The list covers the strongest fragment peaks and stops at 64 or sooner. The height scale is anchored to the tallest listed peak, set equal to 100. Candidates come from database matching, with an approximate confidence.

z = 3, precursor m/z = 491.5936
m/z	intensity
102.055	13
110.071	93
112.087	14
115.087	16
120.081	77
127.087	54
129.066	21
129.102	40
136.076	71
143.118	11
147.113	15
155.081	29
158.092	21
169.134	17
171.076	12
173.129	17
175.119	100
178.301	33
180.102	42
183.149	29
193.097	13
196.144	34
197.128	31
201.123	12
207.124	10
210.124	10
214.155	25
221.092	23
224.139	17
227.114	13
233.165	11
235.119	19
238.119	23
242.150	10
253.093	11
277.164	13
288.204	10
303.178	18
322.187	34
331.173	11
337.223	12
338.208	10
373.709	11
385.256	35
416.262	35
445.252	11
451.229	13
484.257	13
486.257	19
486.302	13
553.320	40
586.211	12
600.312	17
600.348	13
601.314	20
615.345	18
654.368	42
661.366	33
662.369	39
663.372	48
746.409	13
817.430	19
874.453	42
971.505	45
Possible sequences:
  QILM[Oxidation]PGYTHLQR, probability 0.99
Calculated monoisotopic mass: 1471.7606 Da
Precursor error: -1.1 ppm
Explained intensity: 40%
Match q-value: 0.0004
Protein match: Argininosuccinate lyase (O3P69_008110, A0AAW0T088)
Protein positions: 158-169
Organism: Scylla paramamosain
Observed mass: 1471.759 Da
Fragment assignments:
102.055	13	?
110.071	93	immonium H
112.087	14	immonium R-NH3
115.087	16	?
120.081	77	?
127.087	54	?
129.066	21	?
129.102	40	?
136.076	71	immonium Y
143.118	11	?
147.113	15	?
155.081	29	?
158.092	21	y1-NH3
169.134	17	?
171.076	12	?
173.129	17	?
175.119	100	y1
178.301	33	?
180.102	42	?
183.149	29	?
193.097	13	?
196.144	34	?
197.128	31	?
201.123	12	?
207.124	10	?
210.124	10	?
214.155	25	a2
221.092	23	?
224.139	17	b2-H2O
227.114	13	?
233.165	11	?
235.119	19	?
238.119	23	?
242.150	10	b2
253.093	11	?
277.164	13	y4(2+)
288.204	10	?
303.178	18	y2
322.187	34	?
331.173	11	?
337.223	12	b3-H2O
338.208	10	b3-NH3
373.709	11	?
385.256	35	?
416.262	35	y3
445.252	11	?
451.229	13	?
484.257	13	b4-H2O
486.257	19	y8(2+)
486.302	13	?
553.320	40	y4
586.211	12	?
600.312	17	?
600.348	13	?
601.314	20	?
615.345	18	?
654.368	42	y5
661.366	33	?
662.369	39	?
663.372	48	?
746.409	13	?
817.430	19	y6
874.453	42	y7
971.505	45	y8

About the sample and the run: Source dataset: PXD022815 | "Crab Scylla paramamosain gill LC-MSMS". The sample comes from Scylla paramamosain. The digesting enzyme was trypsin. How were the spectra acquired? On Orbitrap Fusion Lumos, using HCD.